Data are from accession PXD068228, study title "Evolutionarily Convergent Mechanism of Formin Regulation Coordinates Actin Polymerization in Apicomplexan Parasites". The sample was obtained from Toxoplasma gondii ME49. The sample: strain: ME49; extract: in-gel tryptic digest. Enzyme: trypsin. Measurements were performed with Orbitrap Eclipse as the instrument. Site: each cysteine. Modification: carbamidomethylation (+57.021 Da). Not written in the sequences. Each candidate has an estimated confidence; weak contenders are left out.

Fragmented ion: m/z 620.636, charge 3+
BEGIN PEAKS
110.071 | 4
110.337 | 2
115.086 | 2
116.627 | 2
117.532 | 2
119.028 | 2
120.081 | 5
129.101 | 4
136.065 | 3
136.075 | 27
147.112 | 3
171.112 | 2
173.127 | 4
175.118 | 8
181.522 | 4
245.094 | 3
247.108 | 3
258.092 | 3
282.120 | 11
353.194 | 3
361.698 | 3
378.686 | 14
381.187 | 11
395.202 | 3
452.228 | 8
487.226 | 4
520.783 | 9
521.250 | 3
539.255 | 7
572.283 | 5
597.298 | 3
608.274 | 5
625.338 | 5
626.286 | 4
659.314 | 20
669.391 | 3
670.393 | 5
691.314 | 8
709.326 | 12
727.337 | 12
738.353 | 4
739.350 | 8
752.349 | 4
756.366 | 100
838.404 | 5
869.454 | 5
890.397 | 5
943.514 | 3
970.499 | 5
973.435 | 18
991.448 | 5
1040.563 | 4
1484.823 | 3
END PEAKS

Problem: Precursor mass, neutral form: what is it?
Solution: Neutral mass: 1858.886 Da; formula: (m/z − 1.00728) × 3.

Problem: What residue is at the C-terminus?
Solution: R, arginine.

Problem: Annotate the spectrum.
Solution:
110.071,imm(H)
120.081,imm(F)
136.075,imm(Y)
171.112,internal-VA
175.118,y1
282.120,b3
353.194,a4
378.686,y6++
381.187,b4
395.202,internal-HVAS
452.228,b5
487.226,b10-H2O++
521.250,b6-H2O
539.255,b6
572.283,y4
608.274,b7-H2O
626.286,b7
659.314,y5
709.326,b8-H2O
727.337,b8
738.353,y6-H2O
756.366,y6
869.454,y7
890.397,b9
970.499,y8
973.435,b10-H2O
991.448,b10

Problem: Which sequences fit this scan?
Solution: SGHVASSTYTLPSSYFR (confidence 99%)

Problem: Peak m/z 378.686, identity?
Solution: The m/z 378.686 peak is y6++, meaning the last 6 residues (PSSYFR), charge 2+.

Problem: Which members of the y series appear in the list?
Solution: y1, y4, y5, y6, y7 and y8.

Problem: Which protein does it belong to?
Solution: Signal peptidase complex subunit 3 (TGME49_300060, A0A125YZH4), residues 154 to 170.